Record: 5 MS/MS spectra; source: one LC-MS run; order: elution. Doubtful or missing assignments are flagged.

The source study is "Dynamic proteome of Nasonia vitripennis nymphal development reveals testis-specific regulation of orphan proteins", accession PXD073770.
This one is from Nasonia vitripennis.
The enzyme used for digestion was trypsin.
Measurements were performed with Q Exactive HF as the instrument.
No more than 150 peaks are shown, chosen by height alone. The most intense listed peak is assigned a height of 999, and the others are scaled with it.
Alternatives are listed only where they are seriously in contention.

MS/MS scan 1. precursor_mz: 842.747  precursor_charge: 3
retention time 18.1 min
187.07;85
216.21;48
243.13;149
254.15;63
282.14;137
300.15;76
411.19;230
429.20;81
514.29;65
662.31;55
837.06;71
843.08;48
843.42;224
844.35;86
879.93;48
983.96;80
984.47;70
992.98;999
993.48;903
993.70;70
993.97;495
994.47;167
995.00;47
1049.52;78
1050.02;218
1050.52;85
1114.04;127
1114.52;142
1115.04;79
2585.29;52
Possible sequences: no reliable match

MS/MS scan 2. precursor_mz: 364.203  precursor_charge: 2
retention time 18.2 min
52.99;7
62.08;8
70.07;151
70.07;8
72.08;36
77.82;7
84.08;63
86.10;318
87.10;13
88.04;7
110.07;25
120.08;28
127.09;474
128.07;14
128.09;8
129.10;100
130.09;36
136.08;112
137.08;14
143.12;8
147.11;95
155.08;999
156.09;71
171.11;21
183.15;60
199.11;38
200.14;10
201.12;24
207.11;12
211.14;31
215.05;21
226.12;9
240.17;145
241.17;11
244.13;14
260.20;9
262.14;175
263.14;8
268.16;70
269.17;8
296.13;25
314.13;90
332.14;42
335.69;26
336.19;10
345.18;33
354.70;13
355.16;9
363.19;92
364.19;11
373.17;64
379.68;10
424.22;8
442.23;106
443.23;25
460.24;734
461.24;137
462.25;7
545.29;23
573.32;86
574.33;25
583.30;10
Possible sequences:
1. GPIPTDK: probable
Chemical formula: C32H54N8O11
Bond coverage: 5 of 6
Organism: Nasonia vitripennis
Annotation:
70.07 → P immonium
84.08 → K-NH3 immonium
86.10 → L/I immonium
87.10 → L/I immonium 13C
88.04 → D immonium
127.09 → a2
128.09 → a2 13C
129.10 → y1-H2O
130.09 → y1-NH3
147.11 → y1
155.08 → b2
156.09 → b2 13C
171.11 → int(PT-CO)
183.15 → int(PI-CO)
199.11 → int(PT)
211.14 → int(PI)
240.17 → a3
241.17 → a3 13C
244.13 → y2-H2O
262.14 → y2
263.14 → y2 13C
268.16 → b3
296.13 → int(PTD-H2O)
314.13 → int(PTD)
335.69 → y6^2
336.19 → y6^2 13C
345.18 → y3-H2O
442.23 → y4-H2O
443.23 → y4-H2O 13C
460.24 → y4
461.24 → y4 13C
462.25 → y4 13C2
573.32 → y5
574.33 → y5 13C

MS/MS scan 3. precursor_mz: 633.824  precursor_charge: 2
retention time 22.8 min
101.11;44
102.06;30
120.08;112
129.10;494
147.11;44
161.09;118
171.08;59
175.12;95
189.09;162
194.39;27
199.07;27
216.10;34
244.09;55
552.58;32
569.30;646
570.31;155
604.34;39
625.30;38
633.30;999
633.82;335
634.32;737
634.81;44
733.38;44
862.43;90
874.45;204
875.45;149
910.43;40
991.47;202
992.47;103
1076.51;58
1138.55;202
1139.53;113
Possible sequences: no confident match

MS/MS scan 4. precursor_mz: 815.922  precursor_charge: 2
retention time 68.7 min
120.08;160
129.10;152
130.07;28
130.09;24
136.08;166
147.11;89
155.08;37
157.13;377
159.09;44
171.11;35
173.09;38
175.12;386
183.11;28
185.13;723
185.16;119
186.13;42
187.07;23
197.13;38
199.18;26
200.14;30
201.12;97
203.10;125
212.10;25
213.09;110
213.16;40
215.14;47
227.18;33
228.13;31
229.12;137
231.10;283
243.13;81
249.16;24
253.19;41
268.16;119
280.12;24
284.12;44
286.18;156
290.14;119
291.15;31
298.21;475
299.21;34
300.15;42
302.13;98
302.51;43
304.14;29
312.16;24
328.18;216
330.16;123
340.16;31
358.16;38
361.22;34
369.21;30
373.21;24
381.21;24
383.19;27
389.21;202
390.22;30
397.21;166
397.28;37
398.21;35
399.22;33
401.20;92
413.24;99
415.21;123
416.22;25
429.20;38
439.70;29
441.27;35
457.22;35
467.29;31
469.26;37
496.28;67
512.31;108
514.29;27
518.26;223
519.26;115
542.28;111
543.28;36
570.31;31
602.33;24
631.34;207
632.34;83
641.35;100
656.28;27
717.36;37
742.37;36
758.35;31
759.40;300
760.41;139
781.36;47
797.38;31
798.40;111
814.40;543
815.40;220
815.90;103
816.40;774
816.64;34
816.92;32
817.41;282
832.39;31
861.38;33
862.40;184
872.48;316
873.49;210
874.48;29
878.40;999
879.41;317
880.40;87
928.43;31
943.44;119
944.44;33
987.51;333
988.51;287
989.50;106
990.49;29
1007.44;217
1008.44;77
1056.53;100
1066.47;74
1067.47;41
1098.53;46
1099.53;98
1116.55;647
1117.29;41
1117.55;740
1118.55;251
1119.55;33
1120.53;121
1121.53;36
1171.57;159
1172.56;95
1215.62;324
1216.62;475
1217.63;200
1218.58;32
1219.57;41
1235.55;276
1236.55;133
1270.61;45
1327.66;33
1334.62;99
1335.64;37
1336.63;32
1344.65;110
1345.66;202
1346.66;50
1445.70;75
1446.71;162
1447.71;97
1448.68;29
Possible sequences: none found
Part of the spectrum fits: LATEVEDLQLEVDR/2 at m/z 815.42, with y1 175.12, b2 185.13, b3 286.18, y2 290.14, y3 389.21, b5 514.29, y4 518.26, y5 631.34, b7 758.35, y6 759.40, y7 872.48, y8 987.51, y9 1116.55, y10 1215.62

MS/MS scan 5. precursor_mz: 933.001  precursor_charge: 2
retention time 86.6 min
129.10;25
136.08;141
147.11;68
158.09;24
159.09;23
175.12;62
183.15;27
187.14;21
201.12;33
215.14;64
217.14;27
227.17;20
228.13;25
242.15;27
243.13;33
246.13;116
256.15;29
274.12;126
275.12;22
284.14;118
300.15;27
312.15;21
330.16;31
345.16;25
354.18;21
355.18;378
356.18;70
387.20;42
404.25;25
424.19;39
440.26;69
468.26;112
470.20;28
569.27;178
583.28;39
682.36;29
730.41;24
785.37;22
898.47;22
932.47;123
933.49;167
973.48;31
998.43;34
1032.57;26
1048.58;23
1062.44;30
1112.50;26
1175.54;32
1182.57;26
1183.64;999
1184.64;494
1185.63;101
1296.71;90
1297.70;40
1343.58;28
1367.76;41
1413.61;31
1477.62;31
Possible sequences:
1. DVPWAIPIQDVNSALAR: probable
Chemical formula: C84H133N23O25
Bond coverage: 6 of 16
Organism: Nasonia vitripennis
Annotation:
158.09 → y1-NH3
159.09 → W immonium
175.12 → y1
242.15 → int(IQ)
284.14 → int(PW)
312.15 → b3
355.18 → int(PWA)
356.18 → int(PWA) 13C
468.26 → int(PWAI)
569.27 → b5
682.36 → b6
730.41 → y7
1183.64 → y11
1184.64 → y11 13C
1296.71 → y12
1367.76 → y13